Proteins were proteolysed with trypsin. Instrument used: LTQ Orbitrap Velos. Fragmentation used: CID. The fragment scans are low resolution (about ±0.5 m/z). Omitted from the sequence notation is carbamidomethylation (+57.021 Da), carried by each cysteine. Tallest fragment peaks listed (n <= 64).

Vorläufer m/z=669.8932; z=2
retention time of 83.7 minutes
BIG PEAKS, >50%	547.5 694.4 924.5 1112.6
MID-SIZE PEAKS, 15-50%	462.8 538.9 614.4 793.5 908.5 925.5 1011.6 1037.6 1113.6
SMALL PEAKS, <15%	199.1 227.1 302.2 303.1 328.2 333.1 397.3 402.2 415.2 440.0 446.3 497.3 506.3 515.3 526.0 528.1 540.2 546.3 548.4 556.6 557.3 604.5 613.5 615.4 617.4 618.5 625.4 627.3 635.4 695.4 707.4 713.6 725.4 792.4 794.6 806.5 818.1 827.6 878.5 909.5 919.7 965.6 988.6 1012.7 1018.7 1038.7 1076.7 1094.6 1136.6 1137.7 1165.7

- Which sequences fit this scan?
  ILTSPNVVIVFH
Conf.: 0.99

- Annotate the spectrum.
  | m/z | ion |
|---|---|
| 303.1 | y2 |
| 402.2 | y3 |
| 515.3 | y4 |
| 614.4 | y5 |
| 713.6 | y6 |
| 924.5 | y8 |
| 462.8 | y8^2 |
| 1011.6 | y9 |
| 506.3 | y9^2 |
| 1112.6 | y10 |
| 613.5 | y11^2 |
| 227.1 | b2 |
| 328.2 | b3 |
| 415.2 | b4 |
| 725.4 | b7 |
| 497.3 | y4-H2O |
| 1094.6 | y10-H2O |
| 604.5 | y11-H2O^2 |
| 397.3 | b4-H2O |
| 707.4 | b7-H2O |
| 806.5 | b8-H2O |
| 919.7 | b9-H2O |
| 1018.7 | b10-H2O |
| 1165.7 | b11-H2O |
| 199.1 | a2 |
| 615.4 | y5 iso1 |
| 925.5 | y8 iso1 |
| 1012.7 | y9 iso1 |
| 1113.6 | y10 iso1 |

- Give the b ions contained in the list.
  b2, b3, b4 and b7.